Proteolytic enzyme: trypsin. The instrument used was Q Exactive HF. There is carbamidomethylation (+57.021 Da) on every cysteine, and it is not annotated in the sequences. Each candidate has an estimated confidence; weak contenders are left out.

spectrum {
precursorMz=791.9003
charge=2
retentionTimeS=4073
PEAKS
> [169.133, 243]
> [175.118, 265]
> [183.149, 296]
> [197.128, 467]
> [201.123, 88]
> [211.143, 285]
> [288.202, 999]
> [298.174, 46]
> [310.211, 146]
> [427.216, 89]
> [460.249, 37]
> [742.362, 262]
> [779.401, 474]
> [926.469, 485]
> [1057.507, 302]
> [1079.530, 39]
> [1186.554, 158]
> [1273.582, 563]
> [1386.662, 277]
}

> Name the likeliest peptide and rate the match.
VPLSEMFGYVGDLR
Confidence in the match: almost certain, 99%
Runners-up: none found

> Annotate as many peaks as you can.
175.118 y(1), 288.202 y(2), 460.249 y(4), 779.401 y(7), 926.469 y(8), 1057.507 y(9), 1186.554 y(10), 1273.582 y(11), 1386.662 y(12), 742.362 y(13)^2, 197.128 b(2), 310.211 b(3), 169.133 a(2), 183.149 int(PL-CO), 201.123 int(LS), 211.143 int(PL), 298.174 int(PLS), 427.216 int(PLSE)

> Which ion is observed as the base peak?
Identity of m/z 288.202: y(2) - the last 2 residues (LR), charge 1+.

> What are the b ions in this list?
b2 and b3.

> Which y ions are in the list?
y1, y2, y4, y7, y8, y9, y10, y11, y12 and y13.